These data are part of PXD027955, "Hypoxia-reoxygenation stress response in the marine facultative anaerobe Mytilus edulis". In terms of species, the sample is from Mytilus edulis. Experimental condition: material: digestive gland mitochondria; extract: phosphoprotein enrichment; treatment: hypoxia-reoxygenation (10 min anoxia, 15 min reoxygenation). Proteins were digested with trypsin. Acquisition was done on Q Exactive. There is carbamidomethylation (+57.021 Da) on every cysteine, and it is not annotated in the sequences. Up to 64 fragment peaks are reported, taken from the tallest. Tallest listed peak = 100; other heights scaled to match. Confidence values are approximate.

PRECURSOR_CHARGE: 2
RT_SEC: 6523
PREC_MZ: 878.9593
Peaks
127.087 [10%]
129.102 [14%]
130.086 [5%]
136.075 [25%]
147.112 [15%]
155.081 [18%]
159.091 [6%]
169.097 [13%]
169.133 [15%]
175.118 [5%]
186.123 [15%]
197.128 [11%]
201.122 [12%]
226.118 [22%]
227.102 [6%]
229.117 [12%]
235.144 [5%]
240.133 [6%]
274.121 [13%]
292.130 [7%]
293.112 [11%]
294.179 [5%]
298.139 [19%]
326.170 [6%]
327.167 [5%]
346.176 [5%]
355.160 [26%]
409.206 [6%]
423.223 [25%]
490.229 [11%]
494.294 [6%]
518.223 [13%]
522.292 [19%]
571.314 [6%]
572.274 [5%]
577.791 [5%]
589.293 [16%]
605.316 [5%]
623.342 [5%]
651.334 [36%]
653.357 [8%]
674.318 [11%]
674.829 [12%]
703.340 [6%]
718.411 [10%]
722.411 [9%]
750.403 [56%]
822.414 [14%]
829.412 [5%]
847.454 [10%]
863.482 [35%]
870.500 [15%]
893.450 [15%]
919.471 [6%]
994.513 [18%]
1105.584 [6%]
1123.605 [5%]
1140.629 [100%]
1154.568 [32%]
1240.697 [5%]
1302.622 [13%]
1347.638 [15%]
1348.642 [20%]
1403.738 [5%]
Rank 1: GPAEYVPPVEVEVIMK (high)
Formula: C81H129N17O24S
Precursor error: -4.4 ppm
Bonds covered: 9 of 15
Measured neutral mass: 1755.904 Da
Fragment assignments:
| m/z | ion |
|---|---|
| 127.087 | a2 |
| 129.102 | y1-H2O |
| 130.086 | y1-NH3 |
| 136.075 | Y immonium |
| 147.112 | y1 |
| 155.081 | b2 |
| 226.118 | b3 |
| 294.179 | int VPP |
| 298.139 | int PAE |
| 326.170 | int PVE |
| 327.167 | a4 |
| 355.160 | b4 |
| 423.223 | int PPVE |
| 490.229 | a5 |
| 518.223 | b5 |
| 522.292 | y9 2+ |
| 651.334 | int PPVEVE |
| 718.411 | y6 |
| 847.454 | y7 |
| 1123.605 | y10-NH3 |
| 1140.629 | y10 |